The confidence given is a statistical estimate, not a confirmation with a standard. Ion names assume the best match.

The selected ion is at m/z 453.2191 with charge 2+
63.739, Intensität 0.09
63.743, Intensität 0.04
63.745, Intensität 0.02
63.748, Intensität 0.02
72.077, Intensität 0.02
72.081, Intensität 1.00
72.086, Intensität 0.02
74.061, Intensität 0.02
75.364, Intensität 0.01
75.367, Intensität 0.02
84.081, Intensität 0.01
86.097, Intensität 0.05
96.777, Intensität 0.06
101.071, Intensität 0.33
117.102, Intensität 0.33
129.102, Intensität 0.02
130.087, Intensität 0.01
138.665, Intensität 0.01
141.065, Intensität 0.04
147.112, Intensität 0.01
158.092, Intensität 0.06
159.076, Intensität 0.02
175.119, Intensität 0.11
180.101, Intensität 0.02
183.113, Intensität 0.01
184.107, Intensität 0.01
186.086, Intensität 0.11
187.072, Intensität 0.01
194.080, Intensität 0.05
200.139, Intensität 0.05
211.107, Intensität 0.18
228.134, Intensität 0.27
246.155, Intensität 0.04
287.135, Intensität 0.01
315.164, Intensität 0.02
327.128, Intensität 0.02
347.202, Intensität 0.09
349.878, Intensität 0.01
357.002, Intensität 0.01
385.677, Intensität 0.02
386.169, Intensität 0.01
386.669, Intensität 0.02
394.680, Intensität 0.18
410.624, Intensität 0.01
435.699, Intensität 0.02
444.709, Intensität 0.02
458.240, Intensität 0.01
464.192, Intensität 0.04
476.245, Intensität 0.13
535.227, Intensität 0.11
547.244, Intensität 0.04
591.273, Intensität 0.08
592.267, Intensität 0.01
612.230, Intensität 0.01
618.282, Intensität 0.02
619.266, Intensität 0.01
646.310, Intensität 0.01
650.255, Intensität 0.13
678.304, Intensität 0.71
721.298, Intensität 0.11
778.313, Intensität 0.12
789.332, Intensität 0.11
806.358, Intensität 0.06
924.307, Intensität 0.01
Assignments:
175.119	y_1
246.155	y_2
347.202	y_3
476.245	y_4
591.273	y_5
678.304	y_6
806.358	y_7
228.134	b_2
315.164	b_3
158.092	y_1-NH3
458.240	y_4-H2O
287.135	y_5-H2O++
789.332	y_7-NH3
394.680	y_7-H2O++
211.107	b_2-NH3
200.139	a_2
444.709	prec-NH3++
72.081	immonium V
74.061	immonium T
101.071	immonium Q
Possible sequences: {"VQSDETAR": "99%"}
Formula: C35H60N12O16
Error: -1.5 ppm
Matched intensity: 66%
Bond coverage: 7 of 7
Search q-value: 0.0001
Order not shown by the fragments: none

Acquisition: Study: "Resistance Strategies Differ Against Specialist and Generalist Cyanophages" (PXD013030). Recorded for this sample: organism: Synechococcus; treatment: cyanophage infection. Proteins were digested with trypsin. The mass spectrometer used was Q Exactive, with HCD as the fragmentation method.